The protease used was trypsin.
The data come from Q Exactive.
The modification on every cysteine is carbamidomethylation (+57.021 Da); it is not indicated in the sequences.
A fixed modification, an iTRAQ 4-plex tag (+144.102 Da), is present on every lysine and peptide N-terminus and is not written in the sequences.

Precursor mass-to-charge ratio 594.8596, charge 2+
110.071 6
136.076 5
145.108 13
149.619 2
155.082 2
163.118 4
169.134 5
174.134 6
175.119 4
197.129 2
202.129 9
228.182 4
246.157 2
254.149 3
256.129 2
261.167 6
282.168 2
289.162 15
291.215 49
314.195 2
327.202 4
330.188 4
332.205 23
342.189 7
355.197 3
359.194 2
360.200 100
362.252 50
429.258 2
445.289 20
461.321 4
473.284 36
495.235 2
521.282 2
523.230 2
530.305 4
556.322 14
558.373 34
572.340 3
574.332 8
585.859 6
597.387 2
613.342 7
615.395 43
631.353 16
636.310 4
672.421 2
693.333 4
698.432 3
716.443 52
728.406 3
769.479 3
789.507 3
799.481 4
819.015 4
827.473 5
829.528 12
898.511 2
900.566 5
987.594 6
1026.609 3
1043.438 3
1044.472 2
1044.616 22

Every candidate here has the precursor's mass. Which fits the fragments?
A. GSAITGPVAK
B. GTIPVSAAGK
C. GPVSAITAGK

Choice A (GSAITGPVAK).

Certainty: 99%
Identified fragments:
291.22 y1
362.25 y2
461.32 y3
558.37 y4
615.40 y5
716.44 y6
829.53 y7
900.57 y8
987.59 y9
202.13 b1
289.16 b2
360.20 b3
473.28 b4
574.33 b5
631.35 b6
728.41 b7
827.47 b8
898.51 b9
698.43 y6-H2O
342.19 b3-H2O
556.32 b5-H2O
613.34 b6-H2O
174.13 a1
261.17 a2
332.21 a3
445.29 a4
799.48 a8
585.86 p-H2O²⁺
155.08 int(GP)
169.13 int(PV-CO)
197.13 int(PV)
254.15 int(GPV)
256.13 int(TGP)
355.20 int(TGPV)
145.11 cleaved tag